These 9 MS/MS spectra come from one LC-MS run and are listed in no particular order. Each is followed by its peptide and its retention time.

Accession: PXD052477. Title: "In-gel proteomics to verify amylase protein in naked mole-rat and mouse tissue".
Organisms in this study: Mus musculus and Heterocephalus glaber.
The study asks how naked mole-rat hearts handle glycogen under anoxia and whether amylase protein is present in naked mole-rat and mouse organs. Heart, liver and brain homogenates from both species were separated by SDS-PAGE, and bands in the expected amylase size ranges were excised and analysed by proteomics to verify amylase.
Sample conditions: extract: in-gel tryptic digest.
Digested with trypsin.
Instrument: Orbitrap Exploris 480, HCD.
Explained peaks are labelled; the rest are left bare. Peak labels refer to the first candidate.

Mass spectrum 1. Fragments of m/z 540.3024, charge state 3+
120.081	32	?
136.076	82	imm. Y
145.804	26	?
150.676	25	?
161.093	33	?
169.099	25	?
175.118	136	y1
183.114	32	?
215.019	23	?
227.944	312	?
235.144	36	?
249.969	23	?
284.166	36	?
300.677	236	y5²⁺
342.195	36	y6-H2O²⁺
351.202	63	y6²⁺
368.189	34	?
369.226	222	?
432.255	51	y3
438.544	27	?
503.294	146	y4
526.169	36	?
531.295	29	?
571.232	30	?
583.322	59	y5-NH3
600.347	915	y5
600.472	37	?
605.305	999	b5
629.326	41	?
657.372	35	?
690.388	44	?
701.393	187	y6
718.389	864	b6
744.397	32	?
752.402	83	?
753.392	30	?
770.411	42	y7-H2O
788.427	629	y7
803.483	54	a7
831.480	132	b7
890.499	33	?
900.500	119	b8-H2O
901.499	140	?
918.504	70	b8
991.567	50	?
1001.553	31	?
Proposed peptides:
#1 RIYGDIISTPAKER: 99%
Eluted at 29.1 min

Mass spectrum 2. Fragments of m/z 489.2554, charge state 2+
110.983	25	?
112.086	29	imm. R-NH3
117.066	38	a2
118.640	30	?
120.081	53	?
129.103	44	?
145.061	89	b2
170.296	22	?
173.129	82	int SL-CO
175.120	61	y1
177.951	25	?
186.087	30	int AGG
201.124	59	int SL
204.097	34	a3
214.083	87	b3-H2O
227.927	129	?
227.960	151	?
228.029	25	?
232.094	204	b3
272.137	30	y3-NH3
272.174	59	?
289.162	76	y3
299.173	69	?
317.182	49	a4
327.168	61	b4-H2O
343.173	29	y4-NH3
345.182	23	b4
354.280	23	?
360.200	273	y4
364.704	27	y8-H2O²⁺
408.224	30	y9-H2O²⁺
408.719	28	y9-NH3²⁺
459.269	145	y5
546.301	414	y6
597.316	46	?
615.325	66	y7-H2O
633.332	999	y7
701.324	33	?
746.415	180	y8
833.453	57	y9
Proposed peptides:
#1 SGSLSSVAGGR: 99%
Eluted at 19.3 min

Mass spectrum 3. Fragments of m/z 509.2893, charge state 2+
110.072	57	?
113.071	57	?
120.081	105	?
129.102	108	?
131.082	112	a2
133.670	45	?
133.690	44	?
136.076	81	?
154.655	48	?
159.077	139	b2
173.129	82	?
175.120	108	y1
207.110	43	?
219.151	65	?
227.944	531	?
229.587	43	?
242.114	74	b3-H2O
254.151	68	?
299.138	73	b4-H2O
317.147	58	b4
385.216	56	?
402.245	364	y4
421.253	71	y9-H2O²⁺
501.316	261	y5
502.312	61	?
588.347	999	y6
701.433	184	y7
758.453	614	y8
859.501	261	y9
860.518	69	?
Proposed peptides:
#1 ASTGLSVGGIR: 99%
Eluted at 31.3 min

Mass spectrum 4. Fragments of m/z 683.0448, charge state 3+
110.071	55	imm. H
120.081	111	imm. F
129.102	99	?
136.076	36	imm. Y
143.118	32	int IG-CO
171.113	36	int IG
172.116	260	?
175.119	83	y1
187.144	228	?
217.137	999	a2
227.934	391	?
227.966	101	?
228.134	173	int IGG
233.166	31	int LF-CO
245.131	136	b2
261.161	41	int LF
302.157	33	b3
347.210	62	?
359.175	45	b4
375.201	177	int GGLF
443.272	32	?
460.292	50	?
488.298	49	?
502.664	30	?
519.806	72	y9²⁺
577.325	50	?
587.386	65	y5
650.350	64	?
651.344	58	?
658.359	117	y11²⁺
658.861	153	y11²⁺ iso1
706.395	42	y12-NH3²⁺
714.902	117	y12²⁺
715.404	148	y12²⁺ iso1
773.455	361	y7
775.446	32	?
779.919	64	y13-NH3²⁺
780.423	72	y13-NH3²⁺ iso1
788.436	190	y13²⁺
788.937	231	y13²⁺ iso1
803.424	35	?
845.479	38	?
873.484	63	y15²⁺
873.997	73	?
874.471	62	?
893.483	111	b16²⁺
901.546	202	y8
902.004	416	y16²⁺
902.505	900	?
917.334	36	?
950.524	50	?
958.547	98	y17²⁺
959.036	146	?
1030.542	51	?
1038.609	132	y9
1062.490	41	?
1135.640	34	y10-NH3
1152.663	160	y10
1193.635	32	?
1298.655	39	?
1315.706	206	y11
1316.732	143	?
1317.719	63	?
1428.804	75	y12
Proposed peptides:
#1 MIGGLFIYNHKGEVLISR: 99%
Eluted at 43.6 min

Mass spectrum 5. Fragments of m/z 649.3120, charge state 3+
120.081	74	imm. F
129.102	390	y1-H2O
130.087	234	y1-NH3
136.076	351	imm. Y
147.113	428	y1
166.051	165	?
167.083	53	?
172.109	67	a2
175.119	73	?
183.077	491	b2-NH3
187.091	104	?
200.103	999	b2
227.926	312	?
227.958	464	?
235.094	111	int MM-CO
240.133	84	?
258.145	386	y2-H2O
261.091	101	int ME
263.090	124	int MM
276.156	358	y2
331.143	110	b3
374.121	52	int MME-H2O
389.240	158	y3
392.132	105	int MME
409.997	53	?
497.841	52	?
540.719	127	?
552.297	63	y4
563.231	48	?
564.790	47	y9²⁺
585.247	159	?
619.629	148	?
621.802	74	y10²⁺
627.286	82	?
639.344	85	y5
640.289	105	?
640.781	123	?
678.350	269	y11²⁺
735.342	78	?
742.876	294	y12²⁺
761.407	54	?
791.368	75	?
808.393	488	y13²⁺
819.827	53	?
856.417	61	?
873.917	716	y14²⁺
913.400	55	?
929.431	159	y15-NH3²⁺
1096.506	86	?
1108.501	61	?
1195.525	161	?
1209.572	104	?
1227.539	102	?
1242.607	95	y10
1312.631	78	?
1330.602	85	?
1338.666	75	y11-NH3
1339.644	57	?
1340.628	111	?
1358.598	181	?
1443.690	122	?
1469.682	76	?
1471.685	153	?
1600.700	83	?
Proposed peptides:
#1 AQMMELNDRFASYIEK: 99%
Eluted at 42.9 min

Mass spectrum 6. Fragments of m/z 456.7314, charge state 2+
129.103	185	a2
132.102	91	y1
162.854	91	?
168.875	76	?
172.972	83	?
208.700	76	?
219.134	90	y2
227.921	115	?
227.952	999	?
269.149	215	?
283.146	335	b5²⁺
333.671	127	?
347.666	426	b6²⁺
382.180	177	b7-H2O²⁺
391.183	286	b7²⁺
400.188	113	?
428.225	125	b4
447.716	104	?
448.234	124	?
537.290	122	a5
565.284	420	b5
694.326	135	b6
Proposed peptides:
#1 GVRDHESL: 98%
Eluted at 14.2 min

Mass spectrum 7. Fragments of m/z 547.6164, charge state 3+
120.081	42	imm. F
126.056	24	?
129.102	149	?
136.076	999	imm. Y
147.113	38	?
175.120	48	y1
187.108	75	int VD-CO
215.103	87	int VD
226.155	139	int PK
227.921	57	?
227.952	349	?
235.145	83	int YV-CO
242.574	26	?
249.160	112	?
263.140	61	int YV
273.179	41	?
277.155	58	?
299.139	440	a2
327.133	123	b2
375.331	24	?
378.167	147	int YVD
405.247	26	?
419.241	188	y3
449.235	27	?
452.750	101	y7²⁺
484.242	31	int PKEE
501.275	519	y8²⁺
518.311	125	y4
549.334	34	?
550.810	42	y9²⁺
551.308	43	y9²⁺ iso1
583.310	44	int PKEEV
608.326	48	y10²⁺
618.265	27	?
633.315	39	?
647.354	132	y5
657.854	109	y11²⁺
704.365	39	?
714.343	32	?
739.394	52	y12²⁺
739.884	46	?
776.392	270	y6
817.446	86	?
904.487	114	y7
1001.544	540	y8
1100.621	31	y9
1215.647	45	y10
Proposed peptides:
#1 YYVDVPKEEVPFR: 99%
Eluted at 40.3 min

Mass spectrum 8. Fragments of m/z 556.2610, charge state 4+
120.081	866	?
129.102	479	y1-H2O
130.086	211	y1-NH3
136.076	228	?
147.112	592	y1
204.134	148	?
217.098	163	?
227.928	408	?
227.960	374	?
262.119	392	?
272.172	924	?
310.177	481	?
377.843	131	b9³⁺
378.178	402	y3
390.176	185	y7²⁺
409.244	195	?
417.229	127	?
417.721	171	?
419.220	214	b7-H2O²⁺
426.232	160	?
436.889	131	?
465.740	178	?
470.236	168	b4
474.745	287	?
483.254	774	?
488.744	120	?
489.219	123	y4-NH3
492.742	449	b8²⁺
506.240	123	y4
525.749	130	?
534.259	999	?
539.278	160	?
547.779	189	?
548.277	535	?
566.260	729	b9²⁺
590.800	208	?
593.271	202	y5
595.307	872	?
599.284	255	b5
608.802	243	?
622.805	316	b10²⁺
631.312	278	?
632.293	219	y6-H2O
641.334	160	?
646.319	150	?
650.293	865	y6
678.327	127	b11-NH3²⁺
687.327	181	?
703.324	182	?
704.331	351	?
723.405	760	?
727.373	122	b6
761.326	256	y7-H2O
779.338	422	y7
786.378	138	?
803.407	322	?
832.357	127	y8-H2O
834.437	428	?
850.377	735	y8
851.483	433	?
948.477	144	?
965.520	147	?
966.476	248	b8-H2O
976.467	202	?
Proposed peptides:
#1 RSPEEKQEM[+15.9949]LQAEGSQC[+57.0215]AK: 99%
Another precursor seems to contribute: FNQKGEVYK (2+, m/z 556.79): b2 262.119, y2 310.177, y3 409.244, y5 595.307, y6 723.405, b7 803.407
Eluted at 14.6 min

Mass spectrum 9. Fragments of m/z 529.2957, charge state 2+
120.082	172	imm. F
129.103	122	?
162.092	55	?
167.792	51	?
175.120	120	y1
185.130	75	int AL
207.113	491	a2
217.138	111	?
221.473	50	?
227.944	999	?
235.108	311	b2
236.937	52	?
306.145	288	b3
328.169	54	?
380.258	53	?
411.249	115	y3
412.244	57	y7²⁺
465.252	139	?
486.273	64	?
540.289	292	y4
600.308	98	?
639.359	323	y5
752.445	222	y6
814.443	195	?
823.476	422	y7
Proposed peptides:
#1 SFALVEHVR: 99%
Eluted at 33.4 min